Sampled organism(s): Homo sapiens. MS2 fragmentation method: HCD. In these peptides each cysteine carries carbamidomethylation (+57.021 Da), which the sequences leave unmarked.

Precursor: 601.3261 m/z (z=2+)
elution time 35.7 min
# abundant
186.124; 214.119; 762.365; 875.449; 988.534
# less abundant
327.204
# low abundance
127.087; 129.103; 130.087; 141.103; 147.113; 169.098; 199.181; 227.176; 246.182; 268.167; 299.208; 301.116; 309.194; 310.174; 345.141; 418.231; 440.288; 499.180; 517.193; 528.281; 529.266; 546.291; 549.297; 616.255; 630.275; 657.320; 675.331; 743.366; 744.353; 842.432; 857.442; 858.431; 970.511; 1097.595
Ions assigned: 129.10: y1-18; 130.09: y1-17; 147.11: y1; 186.12: a2; 199.18: internal LL-28; 214.12: b2; 227.18: internal LL; 246.18: y2; 299.21: a3; 301.12: internal QGD; 309.19: b3-18; 310.17: b3-17; 327.20: b3; 345.14: internal SEQ; 418.23: y4; 440.29: b4; 528.28: y5-18; 529.27: y5-17; 546.29: y5; 657.32: y6-18; 675.33: y6; 744.35: y7-18; 762.37: y7; 857.44: y8-18; 858.43: y8-17; 875.45: y8; 988.53: y9
Peptide call: NVLLSEQGDVK
Posterior probability: 0.99
Modified residues: none | Chemical formula: C51H88N14O19 | Calculated monoisotopic mass: 1200.6350 Da | Error: +2.2 ppm | Order taken from the database: N1-V2, G8-D9